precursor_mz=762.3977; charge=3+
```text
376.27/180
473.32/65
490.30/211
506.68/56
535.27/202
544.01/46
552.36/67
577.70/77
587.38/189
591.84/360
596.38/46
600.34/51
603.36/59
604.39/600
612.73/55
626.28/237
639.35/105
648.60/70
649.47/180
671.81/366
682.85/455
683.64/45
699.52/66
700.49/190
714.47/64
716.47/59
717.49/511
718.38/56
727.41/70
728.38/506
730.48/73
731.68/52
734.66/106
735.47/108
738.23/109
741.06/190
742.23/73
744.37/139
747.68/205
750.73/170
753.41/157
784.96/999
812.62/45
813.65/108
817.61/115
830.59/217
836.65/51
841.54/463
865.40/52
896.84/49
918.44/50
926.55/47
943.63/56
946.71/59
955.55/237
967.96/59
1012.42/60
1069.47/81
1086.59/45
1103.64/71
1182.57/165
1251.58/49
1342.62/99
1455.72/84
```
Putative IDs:
#1 (tmt)-MDYPEM(ox)GLC(cam)IIINNK(tmt) [95%]
#2 (tmt)-M(ox)DYPEMGLC(cam)IIINNK(tmt) [5%]
PTMs: a TMT 6/10/11-plex tag on the N-terminus, oxidation on M6, carbamidomethylation on C9 and a TMT 6/10/11-plex tag on K15 | Chemical formula: C94[13C]8H167N21[15N]2O29S3 | Monoisotopic mass: 2284.1671 Da | Intensity explained: 64% | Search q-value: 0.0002 | Protein: Caspase-3 (CASP3, P42574) | Protein positions: 39-53 | Taxon: Homo sapiens | Precursor neutral mass: 2284.171 Da | Stretches of unproven order: M1-Y3, P4-E5
Peak annotations for the leading candidate: y1 at 376.27 | y2 at 490.30 | y3 at 604.39 | y4 at 717.49 | y5 at 830.59 | y6 at 943.63 | y7 at 1103.64 | y7^2 at 552.36 | b3 at 639.35 | b5 at 865.40 | b6 at 1012.42 | b7 at 1069.47 | b7^2 at 535.27 | b8 at 1182.57 | b8^2 at 591.84 | b9 at 1342.62 | b9^2 at 671.81 | b10 at 1455.72 | b10^2 at 728.38 | b11^2 at 784.96 | b12^2 at 841.54 | b14^2 at 955.55 | y2-NH3 at 473.32 | y3-NH3 at 587.38 | y4-H2O at 699.52 | y4-NH3 at 700.49 | y5-H2O at 812.62 | y6-NH3 at 926.55

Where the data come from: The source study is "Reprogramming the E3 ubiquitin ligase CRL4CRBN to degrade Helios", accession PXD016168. Species of origin: Homo sapiens. Sample details: run type: fraction series; strain: Jurkat; material: cells; health: T-cell acute lymphoblastic leukemia cell line; time: 4 hours; tmt channels: vehicle (DMSO) x3, ALV1 1 µM, ALV2 1 µM; fraction: 7. Peptides were produced with trypsin as the protease. Precursors were fragmented using CID; instrument: Orbitrap Fusion Lumos. Low-resolution MS/MS; allow 0.5 m/z on fragment masses.